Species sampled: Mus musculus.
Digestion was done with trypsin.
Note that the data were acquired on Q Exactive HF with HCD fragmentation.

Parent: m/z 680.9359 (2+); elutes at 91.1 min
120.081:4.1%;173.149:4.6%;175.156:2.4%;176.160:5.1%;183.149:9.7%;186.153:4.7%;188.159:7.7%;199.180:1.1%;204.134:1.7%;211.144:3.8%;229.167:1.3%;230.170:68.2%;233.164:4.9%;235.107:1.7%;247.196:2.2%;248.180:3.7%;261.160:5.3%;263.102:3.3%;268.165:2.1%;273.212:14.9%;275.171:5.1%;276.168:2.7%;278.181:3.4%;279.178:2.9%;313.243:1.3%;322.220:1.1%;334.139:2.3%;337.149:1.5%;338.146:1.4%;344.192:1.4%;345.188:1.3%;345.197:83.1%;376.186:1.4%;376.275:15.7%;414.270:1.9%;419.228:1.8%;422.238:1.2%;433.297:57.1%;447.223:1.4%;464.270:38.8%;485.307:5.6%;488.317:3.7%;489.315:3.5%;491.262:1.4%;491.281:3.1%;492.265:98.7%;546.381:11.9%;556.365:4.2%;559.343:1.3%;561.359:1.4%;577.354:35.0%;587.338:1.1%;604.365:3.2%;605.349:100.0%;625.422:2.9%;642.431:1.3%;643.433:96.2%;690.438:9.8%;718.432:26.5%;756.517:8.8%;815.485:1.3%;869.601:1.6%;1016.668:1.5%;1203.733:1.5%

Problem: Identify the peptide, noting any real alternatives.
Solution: (tmt)-DFLIPIGK(tmt)
Estimated probability: 99%

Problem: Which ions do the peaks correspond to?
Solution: 376.275 -> y1 | 433.297 -> y2 | 546.381 -> y3 | 643.433 -> y4 | 322.220 -> y4++ | 756.517 -> y5 | 869.601 -> y6 | 1016.668 -> y7 | 345.197 -> b1 | 492.265 -> b2 | 605.349 -> b3 | 718.432 -> b4 | 815.485 -> b5 | 625.422 -> y4-H2O | 587.338 -> b3-H2O | 464.270 -> a2 | 577.354 -> a3 | 690.438 -> a4 | 183.149 -> internal IP-CO | 211.144 -> internal IP | 233.164 -> internal FL-CO | 261.160 -> internal FL | 268.165 -> internal PIG | 120.081 -> imm(F) | 230.170 -> tag ion

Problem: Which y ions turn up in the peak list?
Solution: y1, y2, y3, y4, y5, y6 and y7.

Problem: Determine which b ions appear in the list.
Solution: b1, b2, b3, b4 and b5.